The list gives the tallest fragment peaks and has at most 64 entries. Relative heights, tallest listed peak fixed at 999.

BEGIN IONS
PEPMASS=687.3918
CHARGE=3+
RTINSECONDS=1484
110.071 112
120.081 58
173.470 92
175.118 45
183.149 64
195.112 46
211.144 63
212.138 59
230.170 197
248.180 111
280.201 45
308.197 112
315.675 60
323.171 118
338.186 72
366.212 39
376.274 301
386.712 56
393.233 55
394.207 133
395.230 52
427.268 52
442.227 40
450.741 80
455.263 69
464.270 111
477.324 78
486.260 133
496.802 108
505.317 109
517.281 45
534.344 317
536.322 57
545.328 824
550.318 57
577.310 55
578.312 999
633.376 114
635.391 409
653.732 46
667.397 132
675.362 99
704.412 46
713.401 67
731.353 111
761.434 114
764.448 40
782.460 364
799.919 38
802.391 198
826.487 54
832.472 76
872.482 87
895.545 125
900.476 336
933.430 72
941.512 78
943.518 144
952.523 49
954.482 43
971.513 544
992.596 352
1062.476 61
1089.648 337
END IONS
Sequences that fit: {"[TMT6plex]-YANPPQAPPLFTGTK[TMT6plex]": "firm, 99%"}
PTMs: a TMT 6/10/11-plex tag on the N-terminus and a TMT 6/10/11-plex tag on K15 | Formula: C91[13C]8H152N20[15N]2O25 | Theoretical neutral mass: 2059.1508 Da | Bond coverage: 13 of 14 | Protein: Metalloendopeptidase-like protein (CTHT_0036690, G0S7K9) | Residues: 4-18 | Organism: Chaetomium thermophilum
Fragment matches: imm. F = 120.081, internal-PL-CO = 183.149, internal-PP = 195.112, internal-PL = 211.144, cleaved tag = 230.170, internal-PPL = 308.197, internal-PPQ = 323.171, y1 = 376.274, b1 = 393.233, internal-PPQA = 394.207, internal-PPLF = 455.263, b2 = 464.270, y2 = 477.324, y7(2+) = 496.802, y3 = 534.344, y8-H2O(2+) = 536.322, y8(2+) = 545.328, a3 = 550.318, b3 = 578.312, y4 = 635.391, b4 = 675.362, y5-H2O = 764.448, y5 = 782.460, a6 = 872.482, y6 = 895.545, b6 = 900.476, a7 = 943.518, b7-NH3 = 954.482, b7 = 971.513, y7 = 992.596, y8 = 1089.648

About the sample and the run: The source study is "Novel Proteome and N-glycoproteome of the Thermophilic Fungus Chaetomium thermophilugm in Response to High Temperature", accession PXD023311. Origin (species): Thermochaetoides thermophila. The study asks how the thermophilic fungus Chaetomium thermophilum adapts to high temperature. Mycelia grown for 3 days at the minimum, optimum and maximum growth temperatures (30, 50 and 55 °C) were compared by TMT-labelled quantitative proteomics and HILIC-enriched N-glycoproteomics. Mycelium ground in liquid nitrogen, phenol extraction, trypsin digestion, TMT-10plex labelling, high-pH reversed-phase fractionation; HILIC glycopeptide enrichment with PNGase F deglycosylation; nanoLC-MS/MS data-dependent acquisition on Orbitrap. Sample details: strain: CGMCC 3.17990; material: mycelium; medium: CCM medium; time: 3 days growth; temperature: 30, 50 and 55 °C mixed in one TMT set; fraction: 5. Proteins were digested with trypsin. Acquisition: HCD on Q Exactive Plus.